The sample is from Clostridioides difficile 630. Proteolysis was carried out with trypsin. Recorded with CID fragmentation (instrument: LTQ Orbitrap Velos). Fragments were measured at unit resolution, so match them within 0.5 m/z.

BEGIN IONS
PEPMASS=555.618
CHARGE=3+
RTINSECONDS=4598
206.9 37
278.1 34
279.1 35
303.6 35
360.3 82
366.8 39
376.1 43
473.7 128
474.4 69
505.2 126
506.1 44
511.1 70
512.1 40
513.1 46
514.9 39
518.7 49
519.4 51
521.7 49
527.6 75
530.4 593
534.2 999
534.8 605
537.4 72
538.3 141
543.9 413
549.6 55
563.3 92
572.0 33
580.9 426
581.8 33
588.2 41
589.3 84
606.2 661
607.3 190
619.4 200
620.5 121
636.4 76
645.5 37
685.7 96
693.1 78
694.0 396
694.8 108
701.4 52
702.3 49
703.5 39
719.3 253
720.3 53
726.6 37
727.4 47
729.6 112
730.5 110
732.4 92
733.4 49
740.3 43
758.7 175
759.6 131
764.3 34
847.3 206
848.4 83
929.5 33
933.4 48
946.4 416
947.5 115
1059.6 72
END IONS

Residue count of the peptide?
14 amino acid residues.

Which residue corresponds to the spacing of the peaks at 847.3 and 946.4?
Between the peaks lies a gap of 99.1, matching valine (V), for which the residue mass is 99.1.

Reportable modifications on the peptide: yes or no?
No modification to report.

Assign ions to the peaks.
[(376.1, "y3 +DNK"), (505.2, "y4 +E"), (606.2, "y5 +T"), (719.3, "y6 +I"), (360.3, "y6²⁺"), (933.4, "y8 +DV"), (278.1, "b2 +YN"), (732.4, "b6"), (847.3, "b7 +D"), (946.4, "b8 +V"), (473.7, "b8²⁺"), (1059.6, "b9 +I"), (530.4, "b9²⁺"), (580.9, "b10²⁺ +T"), (588.2, "y5-H2O"), (589.3, "y5-NH3"), (701.4, "y6-H2O"), (636.4, "b11-H2O²⁺"), (694.0, "b12-H2O²⁺ or y12²⁺"), (607.3, "y5 13C"), (720.3, "y6 13C"), (733.4, "b6 13C"), (848.4, "b7 13C"), (947.5, "b8 13C")]

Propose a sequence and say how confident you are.
YNLDIIDVITEDNK
Estimated probability: 99%
Other possibilities: none close

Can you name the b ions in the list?
b2, b6, b7, b8, b9 and b10.